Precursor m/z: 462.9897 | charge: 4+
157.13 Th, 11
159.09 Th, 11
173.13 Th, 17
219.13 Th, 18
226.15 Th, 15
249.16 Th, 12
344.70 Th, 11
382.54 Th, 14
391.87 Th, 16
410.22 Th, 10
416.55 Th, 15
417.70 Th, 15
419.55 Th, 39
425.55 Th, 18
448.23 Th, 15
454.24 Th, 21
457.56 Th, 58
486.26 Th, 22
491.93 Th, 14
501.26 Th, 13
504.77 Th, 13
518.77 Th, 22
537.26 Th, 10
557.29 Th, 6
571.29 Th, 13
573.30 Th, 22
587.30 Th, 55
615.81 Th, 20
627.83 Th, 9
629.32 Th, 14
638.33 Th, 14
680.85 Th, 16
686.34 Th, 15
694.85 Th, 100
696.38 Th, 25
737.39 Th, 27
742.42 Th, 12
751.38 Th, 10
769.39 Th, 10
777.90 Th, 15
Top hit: LRDNYRFAHTNIESL
Confidence in the match: probable, 90%
Calculated monoisotopic mass: 1847.9278 Da
Intensity explained: 34%
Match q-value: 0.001
Protein match: Protein disulfide-isomerase A3 (Pdia3, P27773)
Position in protein: 178-192
Observed mass: 1847.930 Da
Residues whose order the peaks leave open: L1-A8, S14-L15
Fragment assignments:
y2 219.13
b9+++ 391.87
b10+++ 425.55
b12+++ 501.26
b8++ 518.77
y5-H2O 557.29
b9++ 587.30
b11-NH3++ 686.34
b11++ 694.85
b12++ 751.38

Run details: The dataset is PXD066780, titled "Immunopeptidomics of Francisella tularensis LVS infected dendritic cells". The peptides were measured without protease digestion. Data acquired on Q Exactive.